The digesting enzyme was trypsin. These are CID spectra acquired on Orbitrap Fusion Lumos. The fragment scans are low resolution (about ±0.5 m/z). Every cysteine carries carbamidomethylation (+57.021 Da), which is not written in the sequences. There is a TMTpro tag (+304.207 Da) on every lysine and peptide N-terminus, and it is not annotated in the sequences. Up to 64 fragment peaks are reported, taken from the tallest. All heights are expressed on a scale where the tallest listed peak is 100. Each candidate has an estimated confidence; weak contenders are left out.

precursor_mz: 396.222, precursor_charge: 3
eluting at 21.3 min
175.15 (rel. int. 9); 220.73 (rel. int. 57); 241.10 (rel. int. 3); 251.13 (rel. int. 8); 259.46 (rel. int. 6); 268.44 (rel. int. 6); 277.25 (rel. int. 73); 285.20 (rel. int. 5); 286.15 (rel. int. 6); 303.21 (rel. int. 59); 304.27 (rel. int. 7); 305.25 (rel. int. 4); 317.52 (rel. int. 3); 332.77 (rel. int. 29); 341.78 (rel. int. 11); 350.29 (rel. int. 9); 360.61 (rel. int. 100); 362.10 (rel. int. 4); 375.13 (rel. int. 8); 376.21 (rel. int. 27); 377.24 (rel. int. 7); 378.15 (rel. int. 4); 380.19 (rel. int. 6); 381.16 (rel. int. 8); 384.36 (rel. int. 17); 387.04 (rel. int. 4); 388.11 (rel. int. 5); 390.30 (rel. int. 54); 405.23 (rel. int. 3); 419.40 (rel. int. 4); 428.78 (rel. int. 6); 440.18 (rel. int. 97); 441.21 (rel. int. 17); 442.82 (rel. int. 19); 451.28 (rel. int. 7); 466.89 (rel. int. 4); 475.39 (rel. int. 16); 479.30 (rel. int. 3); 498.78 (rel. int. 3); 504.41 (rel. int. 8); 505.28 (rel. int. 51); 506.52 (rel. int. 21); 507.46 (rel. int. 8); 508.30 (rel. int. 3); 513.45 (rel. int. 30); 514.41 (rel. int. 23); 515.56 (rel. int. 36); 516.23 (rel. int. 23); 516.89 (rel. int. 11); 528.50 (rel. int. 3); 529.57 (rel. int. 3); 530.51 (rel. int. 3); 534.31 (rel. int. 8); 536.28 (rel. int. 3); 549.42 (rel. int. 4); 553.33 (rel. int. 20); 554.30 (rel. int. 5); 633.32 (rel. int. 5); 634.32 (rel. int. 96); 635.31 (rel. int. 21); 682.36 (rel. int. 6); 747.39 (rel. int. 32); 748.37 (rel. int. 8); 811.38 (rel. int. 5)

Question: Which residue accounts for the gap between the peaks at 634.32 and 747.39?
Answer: Observed 113.07, residue mass 113.08, matched to leucine or isoleucine (L/I).

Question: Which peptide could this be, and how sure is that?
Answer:
1) AEELHQR	0.99

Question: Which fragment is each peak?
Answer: 175.15: y1, 220.73: y3²⁺, 277.25: y4²⁺, 285.20: y2-H2O, 286.15: y2-NH3, 303.21: y2, 332.77: y5-H2O²⁺, 341.78: y5²⁺, 376.21: b1, 377.24: b1 13C, 390.30: precursor-H2O³⁺, 440.18: y3, 441.21: y3 13C, 442.82: b5²⁺, 505.28: b2, 536.28: y4-NH3, 553.33: y4, 554.30: y4 13C, 634.32: b3, 635.31: b3 13C, 682.36: y5, 747.39: b4, 748.37: b4 13C, 811.38: y6

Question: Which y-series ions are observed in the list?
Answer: y1, y2, y3, y4, y5 and y6.